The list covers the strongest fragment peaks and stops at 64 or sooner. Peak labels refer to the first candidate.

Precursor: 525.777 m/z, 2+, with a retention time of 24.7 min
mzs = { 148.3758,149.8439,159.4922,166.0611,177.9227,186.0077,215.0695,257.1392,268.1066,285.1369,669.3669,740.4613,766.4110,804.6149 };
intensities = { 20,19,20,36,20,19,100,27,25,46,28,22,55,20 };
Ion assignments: a2+ (257.1392), b2+ (285.1369), y7+ (669.3669), y8+ (766.4110)
Putative peptide: FHPPSGPGVR
Confidence in the match: tentative, 60%
Could also be: none of these (tentative, 40%)
Neutral mass: 1049.539 Da

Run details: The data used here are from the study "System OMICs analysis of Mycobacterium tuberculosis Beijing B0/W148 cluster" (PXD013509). Sample: Mycobacterium tuberculosis. Sample conditions: material: cells; medium: Middlebrook 7H9 with OADC; extract: whole-cell lysate, in-gel trypsin digest. Protease used: trypsin. Analysis was carried out on Q Exactive.